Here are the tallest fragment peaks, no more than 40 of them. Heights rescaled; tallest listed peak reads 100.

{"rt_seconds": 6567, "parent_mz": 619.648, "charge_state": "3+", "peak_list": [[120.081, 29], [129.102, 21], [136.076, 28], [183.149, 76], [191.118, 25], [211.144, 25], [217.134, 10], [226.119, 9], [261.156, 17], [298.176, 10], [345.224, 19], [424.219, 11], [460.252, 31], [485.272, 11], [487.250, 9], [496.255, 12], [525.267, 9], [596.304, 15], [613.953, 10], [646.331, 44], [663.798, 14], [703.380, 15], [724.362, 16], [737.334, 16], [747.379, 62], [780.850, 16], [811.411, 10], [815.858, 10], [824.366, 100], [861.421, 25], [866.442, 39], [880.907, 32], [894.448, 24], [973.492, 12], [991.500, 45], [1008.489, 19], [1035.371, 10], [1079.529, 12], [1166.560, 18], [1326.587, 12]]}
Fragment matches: {"120.081": "immonium F", "136.076": "immonium Y", "191.118": "a2", "345.224": "y3", "460.252": "y4", "485.272": "QDKL internal", "487.250": "y8-H2O^2", "496.255": "y8^2", "646.331": "y5", "703.380": "b6", "747.379": "y6", "811.411": "y13-NH3^2", "866.442": "b7", "894.448": "y7", "973.492": "y8-H2O", "991.500": "y8"}
Interpretation: AFQDKLYPFTWDAVR
Estimated probability: 99%
Modifications: none; Calculated mass: 1855.9257 Da; Backbone bonds with an ion: 7 of 14; From protein: Maltose/maltodextrin-binding periplasmic protein (malE, P0AEX9); Residues: 110-124; Measured neutral mass: 1855.922 Da; Residues the ladder does not order: A1-L6, A13-R15

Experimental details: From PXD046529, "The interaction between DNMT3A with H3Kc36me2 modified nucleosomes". Species: Homo sapiens. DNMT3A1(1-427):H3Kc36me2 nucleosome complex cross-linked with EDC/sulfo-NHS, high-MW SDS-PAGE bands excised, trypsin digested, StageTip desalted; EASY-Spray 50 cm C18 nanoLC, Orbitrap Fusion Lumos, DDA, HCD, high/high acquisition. Sample details: material: recombinant DNMT3A1 (1-427) in complex with H3Kc36me2 nucleosomes; treatment: EDC/sulfo-NHS cross-linking; extract: gel bands above DNMT3A1 1-427, tryptic digest. Protease used: trypsin. Measurements were performed with Orbitrap Fusion Lumos as the instrument.